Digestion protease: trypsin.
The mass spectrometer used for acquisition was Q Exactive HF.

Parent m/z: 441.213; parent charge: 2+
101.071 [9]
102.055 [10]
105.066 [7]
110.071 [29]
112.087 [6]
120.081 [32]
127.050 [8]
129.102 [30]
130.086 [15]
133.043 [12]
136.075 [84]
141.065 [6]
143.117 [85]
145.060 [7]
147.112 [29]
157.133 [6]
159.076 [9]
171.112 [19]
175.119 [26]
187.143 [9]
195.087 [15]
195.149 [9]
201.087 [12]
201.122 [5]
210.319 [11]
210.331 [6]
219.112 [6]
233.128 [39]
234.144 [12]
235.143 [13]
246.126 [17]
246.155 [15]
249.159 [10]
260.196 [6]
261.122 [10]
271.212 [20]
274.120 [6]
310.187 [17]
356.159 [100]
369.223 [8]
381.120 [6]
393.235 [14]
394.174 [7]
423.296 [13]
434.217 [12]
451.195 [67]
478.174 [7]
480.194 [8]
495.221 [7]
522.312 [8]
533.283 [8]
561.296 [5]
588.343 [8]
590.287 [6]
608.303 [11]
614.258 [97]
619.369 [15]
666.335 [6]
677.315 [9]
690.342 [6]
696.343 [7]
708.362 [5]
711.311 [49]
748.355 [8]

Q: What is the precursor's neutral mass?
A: From (m/z − 1.00728) × 2 we get 880.411 Da.

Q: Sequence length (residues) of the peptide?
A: Peptide length = 8 residues.

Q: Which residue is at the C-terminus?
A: K, that is, lysine.

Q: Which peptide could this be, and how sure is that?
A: GLPYGC(cam)SK
Match confidence: 99%

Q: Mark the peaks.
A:
mz,ion
147.112,y1
234.144,y2
394.174,y3
451.195,y4
614.258,y5
711.311,y6
356.159,y6(2+)
171.112,b2
129.102,y1-18
130.086,y1-17
143.117,a2
233.128,internal PY-28
261.122,internal PY
381.120,internal YGC(cam)
478.174,internal PYGC(cam)
133.043,Imm-C(cam)
136.075,Imm-Y

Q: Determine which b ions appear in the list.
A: b2.